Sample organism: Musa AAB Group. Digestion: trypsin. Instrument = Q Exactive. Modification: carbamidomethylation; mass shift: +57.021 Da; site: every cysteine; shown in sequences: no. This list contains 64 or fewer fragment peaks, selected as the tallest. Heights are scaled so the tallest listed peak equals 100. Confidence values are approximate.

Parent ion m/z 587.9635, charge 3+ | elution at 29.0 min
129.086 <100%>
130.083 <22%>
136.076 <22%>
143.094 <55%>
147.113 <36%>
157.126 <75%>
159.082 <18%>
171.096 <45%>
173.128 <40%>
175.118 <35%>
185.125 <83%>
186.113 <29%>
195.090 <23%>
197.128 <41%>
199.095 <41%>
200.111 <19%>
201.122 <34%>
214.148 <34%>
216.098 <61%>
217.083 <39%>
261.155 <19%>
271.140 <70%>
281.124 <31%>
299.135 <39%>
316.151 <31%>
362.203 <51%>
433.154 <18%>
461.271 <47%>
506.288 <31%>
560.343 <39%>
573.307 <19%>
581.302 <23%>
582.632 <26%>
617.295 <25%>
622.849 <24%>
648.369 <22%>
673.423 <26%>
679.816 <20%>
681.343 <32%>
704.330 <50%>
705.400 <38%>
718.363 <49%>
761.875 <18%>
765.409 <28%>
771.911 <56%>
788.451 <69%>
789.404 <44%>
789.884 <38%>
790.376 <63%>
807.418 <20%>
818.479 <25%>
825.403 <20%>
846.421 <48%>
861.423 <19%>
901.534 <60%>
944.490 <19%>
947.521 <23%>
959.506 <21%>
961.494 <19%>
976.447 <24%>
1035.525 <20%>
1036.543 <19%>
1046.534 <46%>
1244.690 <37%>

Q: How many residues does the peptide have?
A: 16 amino acid residues.

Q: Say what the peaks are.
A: 185.13 -> b2 | 718.36 -> y6 | 846.42 -> y7 | 1046.53 -> y9 | 175.12 -> y1 | 681.34 -> y12^2+ | 581.30 -> y5 | 959.51 -> y8 | 573.31 -> y10^2+

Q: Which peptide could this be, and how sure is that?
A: IASETDVSIQHTFASR (confident)
Apparently also in the isolation window: TNPSNPSIELGPEFKK [z=3] - 147.11 -> y1 | 216.10 -> b2 | 648.37 -> y5 | 818.48 -> y7 | 947.52 -> y8 | 1244.69 -> y11